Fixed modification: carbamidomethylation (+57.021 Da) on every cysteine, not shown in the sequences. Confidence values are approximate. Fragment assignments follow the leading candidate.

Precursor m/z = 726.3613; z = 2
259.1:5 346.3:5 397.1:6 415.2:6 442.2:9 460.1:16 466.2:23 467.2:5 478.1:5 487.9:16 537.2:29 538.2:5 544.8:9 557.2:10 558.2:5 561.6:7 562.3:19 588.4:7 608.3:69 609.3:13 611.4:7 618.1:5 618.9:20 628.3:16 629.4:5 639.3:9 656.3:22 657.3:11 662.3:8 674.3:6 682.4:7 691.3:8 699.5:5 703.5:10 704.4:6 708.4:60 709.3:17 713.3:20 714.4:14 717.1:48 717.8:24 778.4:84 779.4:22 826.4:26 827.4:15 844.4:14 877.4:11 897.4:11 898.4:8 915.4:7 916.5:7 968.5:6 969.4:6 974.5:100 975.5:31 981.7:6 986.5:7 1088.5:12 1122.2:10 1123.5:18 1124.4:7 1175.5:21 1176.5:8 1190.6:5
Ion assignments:
466.2: y(4)+
537.2: y(5)+ +A
608.3: y(6)+ +A
778.4: y(8)+ +GL
877.4: y(9)+ +V
974.5: y(10)+ +P
487.9: y(10)++
1088.5: y(11)+ +N
544.8: y(11)++
1175.5: y(12)+ +S
588.4: y(12)++
478.1: b(4)+
674.3: b(6)+ +PV
844.4: b(8)+ +GL
915.4: b(9)+ +A
986.5: b(10)+ +A
1190.6: b(12)+ +GF
259.1: b(2)-H2O+
460.1: b(4)-H2O+
557.2: b(5)-H2O+
656.3: b(6)-H2O+
713.3: b(7)-H2O+
826.4: b(8)-H2O+
897.4: b(9)-H2O+
968.5: b(10)-H2O+
717.1: p-H2O++
467.2: y(4)+ M+1
538.2: y(5)+ M+1
609.3: y(6)+ M+1
779.4: y(8)+ M+1
827.4: b(8)-H2O+ M+1
975.5: y(10)+ M+1
1176.5: y(12)+ M+1
Leading candidate: EFSNPVGLAAGFDK (confident)
Modified residues: none | Chemical formula: C66H98N16O21 | Calculated mass: 1450.7092 Da | Matched intensity: 66% | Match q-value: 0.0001 | Precursor neutral mass: 1450.708 Da

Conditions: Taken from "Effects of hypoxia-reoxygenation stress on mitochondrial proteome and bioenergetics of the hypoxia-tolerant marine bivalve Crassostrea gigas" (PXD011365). The sample is from Magallana gigas. Sample conditions: material: gill mitochondria; extract: phosphoprotein-enriched mitochondrial proteins. Proteins were subjected to digestion with trypsin. Fragment m/z values are accurate only to about 0.5.